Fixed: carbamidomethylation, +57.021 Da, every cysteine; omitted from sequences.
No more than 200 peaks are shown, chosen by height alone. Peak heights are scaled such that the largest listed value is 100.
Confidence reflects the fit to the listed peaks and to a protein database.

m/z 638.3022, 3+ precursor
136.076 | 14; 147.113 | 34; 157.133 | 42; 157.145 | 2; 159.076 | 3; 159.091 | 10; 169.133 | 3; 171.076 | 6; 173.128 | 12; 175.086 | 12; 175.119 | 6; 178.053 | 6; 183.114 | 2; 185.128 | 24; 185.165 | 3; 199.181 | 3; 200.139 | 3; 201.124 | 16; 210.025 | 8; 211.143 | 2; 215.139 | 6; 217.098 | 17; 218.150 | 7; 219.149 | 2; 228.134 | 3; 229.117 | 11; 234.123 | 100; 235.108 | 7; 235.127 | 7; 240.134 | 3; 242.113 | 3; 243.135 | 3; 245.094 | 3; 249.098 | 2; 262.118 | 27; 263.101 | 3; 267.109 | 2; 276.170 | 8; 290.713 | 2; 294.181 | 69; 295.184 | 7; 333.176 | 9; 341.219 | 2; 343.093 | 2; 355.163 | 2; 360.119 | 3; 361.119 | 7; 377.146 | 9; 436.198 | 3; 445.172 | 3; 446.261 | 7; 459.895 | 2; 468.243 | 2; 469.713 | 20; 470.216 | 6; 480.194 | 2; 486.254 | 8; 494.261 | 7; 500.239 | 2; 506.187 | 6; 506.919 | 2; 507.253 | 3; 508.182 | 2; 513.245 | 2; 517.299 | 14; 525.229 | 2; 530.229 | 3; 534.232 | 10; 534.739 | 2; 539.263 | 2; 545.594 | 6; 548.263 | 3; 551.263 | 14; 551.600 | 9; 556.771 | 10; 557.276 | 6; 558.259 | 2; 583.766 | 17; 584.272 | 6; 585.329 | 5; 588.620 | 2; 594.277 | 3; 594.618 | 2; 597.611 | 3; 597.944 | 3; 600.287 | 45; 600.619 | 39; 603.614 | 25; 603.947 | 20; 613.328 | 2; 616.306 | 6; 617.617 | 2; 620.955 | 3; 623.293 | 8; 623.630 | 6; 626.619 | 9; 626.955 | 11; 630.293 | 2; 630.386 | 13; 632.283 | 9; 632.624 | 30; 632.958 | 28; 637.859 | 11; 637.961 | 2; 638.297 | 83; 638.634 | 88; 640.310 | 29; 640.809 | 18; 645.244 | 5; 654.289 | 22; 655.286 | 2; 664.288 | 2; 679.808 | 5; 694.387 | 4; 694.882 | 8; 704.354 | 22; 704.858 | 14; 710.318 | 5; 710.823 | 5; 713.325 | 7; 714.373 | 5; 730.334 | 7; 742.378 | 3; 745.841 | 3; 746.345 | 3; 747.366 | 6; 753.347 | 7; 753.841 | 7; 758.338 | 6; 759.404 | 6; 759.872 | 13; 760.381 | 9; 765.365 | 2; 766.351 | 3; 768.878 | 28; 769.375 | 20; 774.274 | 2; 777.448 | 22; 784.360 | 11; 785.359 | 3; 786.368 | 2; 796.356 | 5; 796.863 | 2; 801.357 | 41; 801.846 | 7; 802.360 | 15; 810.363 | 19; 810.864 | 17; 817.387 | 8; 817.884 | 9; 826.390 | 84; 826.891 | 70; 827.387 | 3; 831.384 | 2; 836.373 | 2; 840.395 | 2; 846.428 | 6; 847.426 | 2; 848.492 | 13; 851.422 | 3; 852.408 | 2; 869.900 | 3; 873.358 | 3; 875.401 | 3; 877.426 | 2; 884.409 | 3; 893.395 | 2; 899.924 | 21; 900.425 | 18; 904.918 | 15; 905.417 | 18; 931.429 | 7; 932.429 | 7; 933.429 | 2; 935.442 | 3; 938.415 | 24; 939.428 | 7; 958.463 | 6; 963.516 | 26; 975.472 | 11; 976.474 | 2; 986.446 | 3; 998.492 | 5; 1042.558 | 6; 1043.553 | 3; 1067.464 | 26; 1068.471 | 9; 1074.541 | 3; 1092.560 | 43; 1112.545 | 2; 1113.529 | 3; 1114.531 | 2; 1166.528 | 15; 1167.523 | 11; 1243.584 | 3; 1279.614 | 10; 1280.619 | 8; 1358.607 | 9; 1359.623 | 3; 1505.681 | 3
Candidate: NFDEKLVEHFCAEFK
Reliability: 99%
Runners-up: none close
Share of listed intensity explained: 64% | Bond coverage: 14 of 14 | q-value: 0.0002 | Taxon: Homo sapiens | Precursor neutral mass: 1911.885 Da | Order taken from the database: none
Identified fragments: 147.113 y1, 294.181 y2, 494.261 y4, 654.289 y5, 801.357 y6, 938.415 y7, 469.713 y7²⁺, 1067.464 y8, 534.232 y8²⁺, 1166.528 y9, 583.766 y9²⁺, 1279.614 y10, 640.310 y10²⁺, 704.354 y11²⁺, 768.878 y12²⁺, 826.390 y13²⁺, 551.263 y13³⁺, 899.924 y14²⁺, 600.287 y14³⁺, 262.118 b2, 377.146 b3, 506.187 b4, 747.366 b6, 846.428 b7, 975.472 b8, 1112.545 b9, 556.771 b9²⁺, 710.318 b11²⁺, 745.841 b12²⁺, 810.363 b13²⁺, 276.170 y2-H2O, 525.229 y8-H2O²⁺, 759.872 y12-H2O²⁺, 817.387 y13-H2O²⁺, 817.884 y13-NH3²⁺, 245.094 b2-NH3, 360.119 b3-NH3, 730.334 b6-NH3, 548.263 b9-NH3²⁺, 801.846 b13-NH3²⁺, 234.123 a2, 632.624 prec-NH3³⁺, 638.297 prec³⁺, 201.124 internal VE-CO, 229.117 internal VE, 235.108 internal FD-CO, 249.098 internal EH-H2O, 263.101 internal FD, 267.109 internal EH, 361.119 internal CAE, 486.254 internal DEKL, 508.182 internal FCAE, 513.245 internal VEHF, 235.127 a2 isotope, 295.184 y2 isotope, 470.216 y7²⁺ isotope, 534.739 y8²⁺ isotope, 551.600 y13³⁺ isotope, 557.276 b9²⁺ isotope, 584.272 y9²⁺ isotope, 600.619 y14³⁺ isotope, 632.958 prec-NH3³⁺ isotope, 638.634 prec³⁺ isotope, 640.809 y10²⁺ isotope, 655.286 y5 isotope, 704.858 y11²⁺ isotope, 710.823 b11²⁺ isotope, 746.345 b12²⁺ isotope, 769.375 y12²⁺ isotope, 802.360 y6 isotope, 810.864 b13²⁺ isotope, 826.891 y13²⁺ isotope, 827.387 y13²⁺ 2nd isotope, 847.426 b7 isotope, 900.425 y14²⁺ isotope, 976.474 b8 isotope, 1068.471 y8 isotope, 1167.523 y9 isotope, 1280.619 y10 isotope

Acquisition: Source species: Homo sapiens. Proteolysis: trypsin. Instrument and fragmentation method: Q Exactive, HCD.